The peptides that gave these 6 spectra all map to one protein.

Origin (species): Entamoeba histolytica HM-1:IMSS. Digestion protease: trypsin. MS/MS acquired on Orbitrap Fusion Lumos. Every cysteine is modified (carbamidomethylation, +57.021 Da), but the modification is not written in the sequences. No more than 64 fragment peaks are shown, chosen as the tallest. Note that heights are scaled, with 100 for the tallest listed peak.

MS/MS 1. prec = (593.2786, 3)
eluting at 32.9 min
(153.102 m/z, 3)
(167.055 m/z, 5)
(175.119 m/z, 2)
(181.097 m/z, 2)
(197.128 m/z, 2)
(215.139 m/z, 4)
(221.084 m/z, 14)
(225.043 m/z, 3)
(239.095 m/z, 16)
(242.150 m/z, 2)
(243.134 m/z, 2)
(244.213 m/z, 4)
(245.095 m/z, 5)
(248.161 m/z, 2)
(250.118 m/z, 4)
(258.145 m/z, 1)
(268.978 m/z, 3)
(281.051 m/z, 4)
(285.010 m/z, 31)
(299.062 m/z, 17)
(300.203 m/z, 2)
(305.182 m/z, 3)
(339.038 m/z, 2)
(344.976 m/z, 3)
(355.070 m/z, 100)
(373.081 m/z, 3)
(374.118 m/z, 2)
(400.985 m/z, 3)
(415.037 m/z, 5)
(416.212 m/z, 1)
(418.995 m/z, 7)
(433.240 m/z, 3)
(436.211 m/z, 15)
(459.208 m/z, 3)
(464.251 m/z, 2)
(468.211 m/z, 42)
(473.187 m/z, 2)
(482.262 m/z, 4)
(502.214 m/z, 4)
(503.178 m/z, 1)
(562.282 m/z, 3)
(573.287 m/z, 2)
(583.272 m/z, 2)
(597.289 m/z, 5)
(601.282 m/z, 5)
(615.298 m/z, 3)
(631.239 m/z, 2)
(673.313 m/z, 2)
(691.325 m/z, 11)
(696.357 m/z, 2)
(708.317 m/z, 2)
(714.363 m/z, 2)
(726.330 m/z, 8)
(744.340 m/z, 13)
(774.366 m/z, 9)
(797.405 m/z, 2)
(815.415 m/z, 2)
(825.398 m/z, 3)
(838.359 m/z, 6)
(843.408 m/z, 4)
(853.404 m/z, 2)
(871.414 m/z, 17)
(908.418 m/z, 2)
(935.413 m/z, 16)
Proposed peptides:
- ELKEDEVPM[Oxidation]EEQGTK | 99%
Explained peaks: 248.161: y2, 305.182: y3, 433.240: y4, 562.282: y5, 691.325: y6, 838.359: y7, 935.413: y8, 468.211: y8++, 243.134: b2, 615.298: b5, 744.340: b6, 843.408: b7, 416.212: y4-NH3, 673.313: y6-H2O, 774.366: y7-CH4SO, 871.414: y8-CH4SO, 436.211: y8-CH4SO++, 459.208: y8-H2O++, 482.262: b4-H2O, 597.289: b5-H2O, 726.330: b6-H2O, 825.398: b7-H2O, 215.139: a2, 815.415: a7, 374.118: int EDE, 473.187: int EDEV, 502.214: int KEDE, 503.178: int PM[Oxidation]EE, 631.239: int PM[Oxidation]EEQ

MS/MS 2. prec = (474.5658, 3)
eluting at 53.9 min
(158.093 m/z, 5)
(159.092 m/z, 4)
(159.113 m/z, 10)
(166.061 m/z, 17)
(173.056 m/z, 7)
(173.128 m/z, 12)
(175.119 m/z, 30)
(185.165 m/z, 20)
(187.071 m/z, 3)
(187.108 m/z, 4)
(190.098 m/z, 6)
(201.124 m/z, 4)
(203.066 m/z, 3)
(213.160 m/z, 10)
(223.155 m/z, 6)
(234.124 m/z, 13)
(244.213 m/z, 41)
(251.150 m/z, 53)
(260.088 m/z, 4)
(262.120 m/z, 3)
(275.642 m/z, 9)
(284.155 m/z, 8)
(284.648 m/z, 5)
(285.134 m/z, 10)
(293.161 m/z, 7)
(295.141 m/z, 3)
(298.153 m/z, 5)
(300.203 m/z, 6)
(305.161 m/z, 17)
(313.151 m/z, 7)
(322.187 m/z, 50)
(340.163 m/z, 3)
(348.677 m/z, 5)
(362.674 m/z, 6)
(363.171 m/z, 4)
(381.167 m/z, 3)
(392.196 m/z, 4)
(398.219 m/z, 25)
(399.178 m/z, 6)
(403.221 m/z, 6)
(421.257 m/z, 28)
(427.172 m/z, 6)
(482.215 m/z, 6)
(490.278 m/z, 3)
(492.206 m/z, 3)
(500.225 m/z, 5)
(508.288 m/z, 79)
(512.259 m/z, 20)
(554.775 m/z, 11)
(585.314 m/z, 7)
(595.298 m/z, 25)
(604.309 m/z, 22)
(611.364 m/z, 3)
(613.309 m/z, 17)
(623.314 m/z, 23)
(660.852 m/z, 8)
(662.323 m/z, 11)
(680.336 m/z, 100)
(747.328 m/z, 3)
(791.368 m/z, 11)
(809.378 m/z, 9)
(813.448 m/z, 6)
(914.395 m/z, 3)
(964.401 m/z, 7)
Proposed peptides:
- IHFNTEGDSVFR | 99%
Explained peaks: 175.119: y1, 322.187: y2, 421.257: y3, 508.288: y4, 623.314: y5, 680.336: y6, 809.378: y7, 251.150: b2, 398.219: b3, 512.259: b4, 613.309: b5, 914.395: b8, 158.093: y1-NH3, 305.161: y2-NH3, 490.278: y4-H2O, 662.323: y6-H2O, 791.368: y7-H2O, 595.298: b5-H2O, 298.153: b5-H2O++, 362.674: b6-H2O++, 223.155: a2, 585.314: a5, 159.113: int SV-CO, 173.056: int GD, 187.071: int EG, 187.108: int SV, 203.066: int DS, 234.124: int FN-CO, 260.088: int GDS, 262.120: int FN, 285.134: int HF, 399.178: int HFN, 492.206: int FNTE, 500.225: int HFNT

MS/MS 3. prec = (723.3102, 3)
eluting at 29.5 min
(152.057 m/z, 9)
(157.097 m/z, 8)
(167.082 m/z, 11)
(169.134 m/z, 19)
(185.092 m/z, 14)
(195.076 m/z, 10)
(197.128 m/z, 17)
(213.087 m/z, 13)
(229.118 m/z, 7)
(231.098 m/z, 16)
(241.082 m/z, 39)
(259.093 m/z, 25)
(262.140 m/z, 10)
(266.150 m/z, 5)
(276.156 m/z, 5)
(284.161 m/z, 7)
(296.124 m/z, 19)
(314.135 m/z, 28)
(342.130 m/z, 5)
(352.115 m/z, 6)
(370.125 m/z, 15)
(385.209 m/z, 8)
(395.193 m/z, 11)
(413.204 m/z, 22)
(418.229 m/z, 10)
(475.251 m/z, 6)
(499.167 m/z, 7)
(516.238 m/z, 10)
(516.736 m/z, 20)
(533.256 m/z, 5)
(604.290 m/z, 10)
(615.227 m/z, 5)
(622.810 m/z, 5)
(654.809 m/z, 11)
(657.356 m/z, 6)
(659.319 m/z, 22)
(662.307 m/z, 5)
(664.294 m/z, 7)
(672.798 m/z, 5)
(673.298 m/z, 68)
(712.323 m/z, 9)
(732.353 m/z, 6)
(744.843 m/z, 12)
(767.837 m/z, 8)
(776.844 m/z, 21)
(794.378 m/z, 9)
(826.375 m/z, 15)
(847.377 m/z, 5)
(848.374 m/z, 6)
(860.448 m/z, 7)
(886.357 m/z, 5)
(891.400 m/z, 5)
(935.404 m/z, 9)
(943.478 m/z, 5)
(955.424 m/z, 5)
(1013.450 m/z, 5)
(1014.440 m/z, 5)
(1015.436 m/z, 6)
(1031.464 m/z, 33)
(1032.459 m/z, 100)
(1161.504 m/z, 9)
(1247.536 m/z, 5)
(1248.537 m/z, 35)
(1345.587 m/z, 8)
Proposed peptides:
- EEEEVEDTEAM[Oxidation]KQEAQEK | 99%
Explained peaks: 276.156: y2, 475.251: y4, 604.290: y5, 732.353: y6, 860.448: y7, 654.809: y11++, 712.323: y12++, 776.844: y13++, 826.375: y14++, 955.424: y16++, 259.093: b2, 622.810: y11-CH4SO++, 744.843: y13-CH4SO++, 767.837: y13-H2O++, 794.378: y14-CH4SO++, 241.082: b2-H2O, 370.125: b3-H2O, 499.167: b4-H2O, 231.098: a2
Looks chimeric with: VPSEPSGEENGVDK, 2+, precursor 722.33. Ions: 197.128: b2, 262.140: y2, 284.161: b3, 413.204: b4, 418.229: y4, 847.377: y8, 1031.464: y10, 1247.536: y12

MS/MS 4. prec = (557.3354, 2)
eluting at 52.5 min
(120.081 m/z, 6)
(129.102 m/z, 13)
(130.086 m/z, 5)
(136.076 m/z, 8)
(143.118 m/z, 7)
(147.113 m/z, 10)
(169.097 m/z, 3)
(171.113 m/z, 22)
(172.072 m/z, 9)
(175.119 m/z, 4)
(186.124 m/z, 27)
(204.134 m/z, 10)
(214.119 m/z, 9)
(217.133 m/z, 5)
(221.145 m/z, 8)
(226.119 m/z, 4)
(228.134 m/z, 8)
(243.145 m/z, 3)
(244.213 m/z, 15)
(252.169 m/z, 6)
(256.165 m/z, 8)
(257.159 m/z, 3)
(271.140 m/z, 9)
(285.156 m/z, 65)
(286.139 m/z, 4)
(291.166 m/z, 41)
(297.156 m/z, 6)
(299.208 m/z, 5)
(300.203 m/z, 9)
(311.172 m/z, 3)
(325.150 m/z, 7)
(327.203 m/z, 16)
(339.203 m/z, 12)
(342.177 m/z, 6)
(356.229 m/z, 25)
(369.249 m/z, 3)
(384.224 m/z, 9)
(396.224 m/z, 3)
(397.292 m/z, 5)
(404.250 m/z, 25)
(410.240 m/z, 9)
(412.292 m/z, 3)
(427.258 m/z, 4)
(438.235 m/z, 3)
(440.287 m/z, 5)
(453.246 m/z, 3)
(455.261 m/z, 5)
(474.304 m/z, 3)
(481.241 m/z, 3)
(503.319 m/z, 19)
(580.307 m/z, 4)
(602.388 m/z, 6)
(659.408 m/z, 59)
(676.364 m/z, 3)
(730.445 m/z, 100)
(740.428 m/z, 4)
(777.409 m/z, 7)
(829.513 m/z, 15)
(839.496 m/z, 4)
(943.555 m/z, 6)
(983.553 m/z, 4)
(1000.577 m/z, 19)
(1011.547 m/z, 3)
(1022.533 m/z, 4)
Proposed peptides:
- LGNVAGVVISGK | 99%
Explained peaks: 147.113: y1, 204.134: y2, 291.166: y3, 404.250: y4, 503.319: y5, 602.388: y6, 659.408: y7, 730.445: y8, 829.513: y9, 943.555: y10, 1000.577: y11, 171.113: b2, 285.156: b3, 384.224: b4, 455.261: b5, 129.102: y1-H2O, 130.086: y1-NH3, 186.124: y2-H2O, 983.553: y11-NH3, 438.235: b5-NH3, 143.118: a2, 257.159: a3, 356.229: a4, 172.072: int GN, 214.119: int NV, 228.134: int VAG, 256.165: int GVV, 271.140: int GNV, 327.203: int VAGV, 342.177: int GNVA, 369.249: int GVVI

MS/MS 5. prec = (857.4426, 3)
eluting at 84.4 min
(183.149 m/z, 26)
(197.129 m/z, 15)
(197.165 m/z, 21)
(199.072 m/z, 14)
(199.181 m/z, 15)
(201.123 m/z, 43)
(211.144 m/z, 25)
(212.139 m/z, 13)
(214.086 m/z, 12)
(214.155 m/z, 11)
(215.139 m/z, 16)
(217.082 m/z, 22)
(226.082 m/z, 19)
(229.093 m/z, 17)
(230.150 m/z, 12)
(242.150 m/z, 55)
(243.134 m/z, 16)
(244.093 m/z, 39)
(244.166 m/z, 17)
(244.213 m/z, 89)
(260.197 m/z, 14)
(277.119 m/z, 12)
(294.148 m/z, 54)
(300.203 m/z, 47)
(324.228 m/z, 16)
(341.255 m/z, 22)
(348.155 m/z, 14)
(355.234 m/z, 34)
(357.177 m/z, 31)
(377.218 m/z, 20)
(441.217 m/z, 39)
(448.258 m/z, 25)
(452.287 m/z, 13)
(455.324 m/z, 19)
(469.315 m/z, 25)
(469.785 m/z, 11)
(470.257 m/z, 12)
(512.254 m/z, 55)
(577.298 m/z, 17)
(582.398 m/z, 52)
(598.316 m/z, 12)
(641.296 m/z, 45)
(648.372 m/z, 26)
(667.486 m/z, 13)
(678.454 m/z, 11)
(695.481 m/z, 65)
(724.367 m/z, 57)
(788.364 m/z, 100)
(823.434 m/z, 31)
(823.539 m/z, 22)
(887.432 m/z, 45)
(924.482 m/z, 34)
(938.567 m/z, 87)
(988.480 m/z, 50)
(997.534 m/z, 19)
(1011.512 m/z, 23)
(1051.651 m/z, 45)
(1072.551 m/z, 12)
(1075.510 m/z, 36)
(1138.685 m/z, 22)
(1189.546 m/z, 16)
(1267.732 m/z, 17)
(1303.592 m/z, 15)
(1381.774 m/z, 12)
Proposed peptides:
- KVLQLIQDLSENNSTVFEAFM[Oxidation]K | 99%
Explained peaks: 294.148: y2, 441.217: y3, 512.254: y4, 641.296: y5, 788.364: y6, 887.432: y7, 988.480: y8, 1075.510: y9, 1189.546: y10, 1303.592: y11, 341.255: b3, 469.315: b4, 582.398: b5, 695.481: b6, 823.539: b7, 938.567: b8, 469.785: b8++, 1051.651: b9, 1138.685: b10, 1267.732: b11, 1381.774: b12, 230.150: y2-CH4SO, 277.119: y2-NH3, 377.218: y3-CH4SO, 448.258: y4-CH4SO, 577.298: y5-CH4SO, 724.367: y6-CH4SO, 823.434: y7-CH4SO, 924.482: y8-CH4SO, 1011.512: y9-CH4SO, 211.144: b2-NH3, 324.228: b3-NH3, 452.287: b4-NH3, 678.454: b6-NH3, 667.486: a6, 199.072: int SE-H2O, 201.123: int LS, 214.155: int LQ-CO, 217.082: int SE, 229.093: int NN, 242.150: int LQ, 244.093: int QD, 348.155: int FEA, 355.234: int LQL, 357.177: int IQD, 470.257: int LIQD

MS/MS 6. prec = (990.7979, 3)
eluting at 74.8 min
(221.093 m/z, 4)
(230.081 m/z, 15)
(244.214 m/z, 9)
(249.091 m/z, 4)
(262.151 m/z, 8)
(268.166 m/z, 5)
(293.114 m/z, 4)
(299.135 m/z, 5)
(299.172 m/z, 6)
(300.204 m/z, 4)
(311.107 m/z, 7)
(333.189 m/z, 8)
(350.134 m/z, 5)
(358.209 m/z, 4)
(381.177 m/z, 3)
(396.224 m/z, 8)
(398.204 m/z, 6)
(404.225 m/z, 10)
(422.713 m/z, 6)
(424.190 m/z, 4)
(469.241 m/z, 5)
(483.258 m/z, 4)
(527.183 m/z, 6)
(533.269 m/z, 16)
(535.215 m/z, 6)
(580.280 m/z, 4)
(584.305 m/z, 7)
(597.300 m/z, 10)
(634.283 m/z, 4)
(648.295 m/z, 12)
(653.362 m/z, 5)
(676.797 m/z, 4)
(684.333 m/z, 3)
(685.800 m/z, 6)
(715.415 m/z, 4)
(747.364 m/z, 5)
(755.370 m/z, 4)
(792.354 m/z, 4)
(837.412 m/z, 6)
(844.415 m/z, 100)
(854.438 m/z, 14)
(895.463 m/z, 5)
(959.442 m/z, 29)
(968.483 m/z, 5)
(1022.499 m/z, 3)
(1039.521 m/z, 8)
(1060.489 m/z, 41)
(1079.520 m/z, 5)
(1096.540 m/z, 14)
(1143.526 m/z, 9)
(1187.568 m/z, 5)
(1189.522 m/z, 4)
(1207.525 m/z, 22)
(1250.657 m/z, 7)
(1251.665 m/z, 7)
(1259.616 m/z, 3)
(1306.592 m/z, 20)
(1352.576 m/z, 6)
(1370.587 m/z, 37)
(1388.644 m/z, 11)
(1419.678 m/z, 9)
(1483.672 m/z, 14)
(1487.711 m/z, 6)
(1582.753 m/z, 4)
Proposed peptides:
- NSPVAQSAVNAGYEVIYM[Oxidation]TDPVDEAASR | 99%
Explained peaks: 262.151: y2, 333.189: y3, 404.225: y4, 533.269: y5, 648.295: y6, 747.364: y7, 844.415: y8, 422.713: y8++, 959.442: y9, 1060.489: y10, 1207.525: y11, 1370.587: y12, 685.800: y12++, 1483.672: y13, 1582.753: y14, 299.135: b3, 398.204: b4, 469.241: b5, 597.300: b6, 684.333: b7, 755.370: b8, 854.438: b9, 968.483: b10, 1039.521: b11, 1096.540: b12, 1259.616: b13, 1388.644: b14, 1487.711: b15, 1143.526: y11-CH4SO, 1189.522: y11-H2O, 1306.592: y12-CH4SO, 1352.576: y12-H2O, 676.797: y12-H2O++, 1419.678: y27-H2O++, 381.177: b4-NH3, 580.280: b6-NH3, 837.412: b9-NH3, 1022.499: b11-NH3, 1079.520: b12-NH3, 221.093: int GY, 249.091: int M[Oxidation]T, 268.166: int PVA, 293.114: int YE, 299.172: int VAQ, 311.107: int YM[Oxidation], 350.134: int GYE, 396.224: int PVAQ, 424.190: int IYM[Oxidation], 483.258: int PVAQS, 527.183: int YM[Oxidation]TD

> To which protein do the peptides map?
90 kDa heat shock protein, putative (EHI_163480, C4M3S9).

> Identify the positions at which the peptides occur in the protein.
ELKEDEVPMEEQGTK (175-189), EEEEVEDTEAMKQEAQEK (228-245), IHFNTEGDSVFR (322-333), KVLQLIQDLSENNSTVFEAFMK (416-437), NSPVAQSAVNAGYEVIYMTDPVDEAASR (502-529), LGNVAGVVISGK (579-590).

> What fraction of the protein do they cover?
Sequence coverage is 15% (107 of 711 residues).